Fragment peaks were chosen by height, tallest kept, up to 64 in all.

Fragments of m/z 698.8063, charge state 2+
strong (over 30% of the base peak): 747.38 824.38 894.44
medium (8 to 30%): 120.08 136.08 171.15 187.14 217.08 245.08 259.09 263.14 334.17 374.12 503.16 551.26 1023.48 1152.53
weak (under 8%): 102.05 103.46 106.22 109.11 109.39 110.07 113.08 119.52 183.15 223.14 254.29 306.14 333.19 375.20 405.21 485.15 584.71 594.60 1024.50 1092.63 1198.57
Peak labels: 102.05 [imm E], 120.08 [imm F], 217.08 [a2], 245.08 [b2], 259.09 [int EE], 333.19 [y3], 374.12 [b3], 485.15 [b4-H2O], 503.16 [b4], 551.26 [y5], 747.38 [y7], 894.44 [y8], 1023.48 [y9], 1152.53 [y10]
Proposed peptide: DEEEFPVSMTGR
How sure: near certain, 99%
Chemical formula: C58H89N15O23S
Calculated mass: 1395.5976 Da
Matched intensity: 59%
Backbone bonds with an ion: 6 of 11
Neutral mass: 1395.598 Da
Peptide ends: one end was not made by the enzyme

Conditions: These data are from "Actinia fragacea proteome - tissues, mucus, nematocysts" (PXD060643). organism=Actinia fragacea. Recorded for this sample: extract: SDT buffer protein extract, trypsin digest. Peptides were produced with trypsin as the protease. The mass spectrometer was Q Exactive HF.